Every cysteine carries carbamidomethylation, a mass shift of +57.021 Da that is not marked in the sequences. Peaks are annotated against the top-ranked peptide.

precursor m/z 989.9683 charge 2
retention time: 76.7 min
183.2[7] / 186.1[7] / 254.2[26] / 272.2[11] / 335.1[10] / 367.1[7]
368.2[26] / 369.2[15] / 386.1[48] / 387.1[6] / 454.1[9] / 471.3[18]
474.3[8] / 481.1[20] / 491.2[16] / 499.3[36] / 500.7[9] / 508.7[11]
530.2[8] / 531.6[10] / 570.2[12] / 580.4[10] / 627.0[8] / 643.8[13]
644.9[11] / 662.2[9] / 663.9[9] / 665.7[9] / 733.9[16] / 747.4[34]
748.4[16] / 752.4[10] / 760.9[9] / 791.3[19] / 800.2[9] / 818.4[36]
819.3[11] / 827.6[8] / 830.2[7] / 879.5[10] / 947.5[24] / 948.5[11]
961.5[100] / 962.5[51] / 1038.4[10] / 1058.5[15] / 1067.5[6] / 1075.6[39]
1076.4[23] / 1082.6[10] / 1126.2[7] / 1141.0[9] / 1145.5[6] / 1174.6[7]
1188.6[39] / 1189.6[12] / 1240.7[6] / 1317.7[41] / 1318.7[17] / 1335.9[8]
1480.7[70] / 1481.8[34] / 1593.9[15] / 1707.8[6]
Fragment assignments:
m/z 335.1: y(2) +CR
m/z 491.2: y(4) +GV
m/z 747.4: y(7) +GAQ
m/z 818.4: y(8) +A
m/z 947.5: y(9) +E
m/z 1075.6: y(10) +Q
m/z 1188.6: y(11) +L
m/z 1317.7: y(12) +E
m/z 1480.7: y(13) +Y
m/z 1593.9: y(14) +I
m/z 1707.8: y(15) +N
m/z 272.2: b(2) +(ac)-TQ
m/z 386.1: b(3) +N
m/z 499.3: b(4) +I
m/z 662.2: b(5) +Y
m/z 791.3: b(6) +E
m/z 1058.5: y(10)-NH3
m/z 254.2: b(2)-H2O
m/z 368.2: b(3)-H2O
m/z 481.1: b(4)-H2O
m/z 471.3: a(4)
m/z 387.1: b(3) M+1
m/z 748.4: y(7) M+1
m/z 819.3: y(8) M+1
m/z 948.5: y(9) M+1
m/z 1076.4: y(10) M+1
m/z 1189.6: y(11) M+1
m/z 1318.7: y(12) M+1
m/z 1481.8: y(13) M+1
Top hit: (ac)-TQNIYELQEAGAQGVCR
Reliability: strong
Formula: C82H131N25O30S; Monoisotopic mass: 1977.9214 Da; Backbone bonds with an ion: 11 of 16; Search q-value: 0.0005; Precursor neutral mass: 1977.922 Da; Residues the ladder does not order: T1-Q2, G11-Q13, G14-V15, C16-R17

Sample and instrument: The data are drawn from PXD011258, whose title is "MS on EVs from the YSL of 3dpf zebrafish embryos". Organism(s): Danio rerio. Sample details: material: extracellular vesicles. Peptides were generated by digestion with trypsin. Setup: LTQ Orbitrap, HCD. Fragment tolerance: 0.5 m/z.